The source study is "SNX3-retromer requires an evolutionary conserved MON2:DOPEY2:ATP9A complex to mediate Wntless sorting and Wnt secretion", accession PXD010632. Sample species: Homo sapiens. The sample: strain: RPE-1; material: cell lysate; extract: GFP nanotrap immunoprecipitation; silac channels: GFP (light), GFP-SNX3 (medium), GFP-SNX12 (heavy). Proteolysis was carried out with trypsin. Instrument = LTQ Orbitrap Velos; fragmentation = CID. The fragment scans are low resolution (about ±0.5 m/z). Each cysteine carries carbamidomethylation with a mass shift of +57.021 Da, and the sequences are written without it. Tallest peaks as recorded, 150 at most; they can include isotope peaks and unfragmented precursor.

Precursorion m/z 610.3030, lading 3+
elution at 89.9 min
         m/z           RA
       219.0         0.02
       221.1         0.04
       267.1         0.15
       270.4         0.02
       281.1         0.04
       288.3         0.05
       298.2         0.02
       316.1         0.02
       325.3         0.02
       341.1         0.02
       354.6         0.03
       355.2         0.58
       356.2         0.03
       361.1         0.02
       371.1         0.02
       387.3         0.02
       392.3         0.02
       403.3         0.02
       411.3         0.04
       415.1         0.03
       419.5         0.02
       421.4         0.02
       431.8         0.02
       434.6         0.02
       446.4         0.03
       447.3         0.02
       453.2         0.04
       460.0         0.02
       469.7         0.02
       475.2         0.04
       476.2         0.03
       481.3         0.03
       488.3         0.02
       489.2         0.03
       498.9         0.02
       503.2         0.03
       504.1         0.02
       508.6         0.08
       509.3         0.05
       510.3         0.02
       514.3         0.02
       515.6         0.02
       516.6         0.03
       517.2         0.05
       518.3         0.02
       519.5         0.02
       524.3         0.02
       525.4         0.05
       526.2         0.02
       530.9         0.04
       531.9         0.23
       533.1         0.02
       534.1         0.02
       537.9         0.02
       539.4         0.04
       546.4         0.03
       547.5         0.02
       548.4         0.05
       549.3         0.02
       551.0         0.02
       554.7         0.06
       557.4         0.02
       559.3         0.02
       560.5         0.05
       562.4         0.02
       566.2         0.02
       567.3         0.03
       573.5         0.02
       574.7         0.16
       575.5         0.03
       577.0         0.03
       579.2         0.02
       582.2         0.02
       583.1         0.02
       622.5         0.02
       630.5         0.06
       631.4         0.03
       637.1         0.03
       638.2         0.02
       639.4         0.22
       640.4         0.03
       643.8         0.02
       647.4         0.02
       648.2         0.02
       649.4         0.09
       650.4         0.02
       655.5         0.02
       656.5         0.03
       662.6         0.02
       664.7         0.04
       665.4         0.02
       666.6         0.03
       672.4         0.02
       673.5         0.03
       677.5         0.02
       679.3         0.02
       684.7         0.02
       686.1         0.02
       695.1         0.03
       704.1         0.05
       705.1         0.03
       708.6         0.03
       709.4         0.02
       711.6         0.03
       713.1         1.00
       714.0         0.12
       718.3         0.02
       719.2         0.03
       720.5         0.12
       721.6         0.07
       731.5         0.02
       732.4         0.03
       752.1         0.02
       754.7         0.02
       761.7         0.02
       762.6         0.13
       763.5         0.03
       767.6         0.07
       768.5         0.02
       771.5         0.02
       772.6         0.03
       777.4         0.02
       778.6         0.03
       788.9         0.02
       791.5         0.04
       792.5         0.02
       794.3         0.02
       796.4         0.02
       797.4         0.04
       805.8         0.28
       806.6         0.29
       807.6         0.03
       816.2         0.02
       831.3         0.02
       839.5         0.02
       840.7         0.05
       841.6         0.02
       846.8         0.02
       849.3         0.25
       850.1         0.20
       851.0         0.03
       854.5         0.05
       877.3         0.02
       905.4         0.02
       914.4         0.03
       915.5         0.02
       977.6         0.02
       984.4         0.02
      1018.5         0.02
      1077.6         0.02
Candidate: MSSVFEDQNAATHLIR[Label:13C(6)15N(4)]
Posterior probability: 99%
PTMs: a heavy SILAC label on R16
From protein: [Pyruvate dehydrogenase [acetyl-transferring]]-phosphatase 1, mitochondrial (PDP1, Q9P0J1)
Location: 469-484
Species: Homo sapiens
Observed mass: 1827.887 Da
Order not shown by the fragments: D7-N9, L14-R16
Peak assignments:
m/z 219.0: b2
m/z 411.3: y3
m/z 531.9: y14-H2O+++
m/z 548.4: y4
m/z 549.3: y4 13C
m/z 574.7: y10++
m/z 639.4: y11++
m/z 649.4: y5
m/z 650.4: y5 13C
m/z 713.1: y12++
m/z 720.5: y6
m/z 721.6: y6 13C
m/z 762.6: y13++
m/z 791.5: y7
m/z 792.5: y7 13C
m/z 805.8: y14++
m/z 849.3: y15++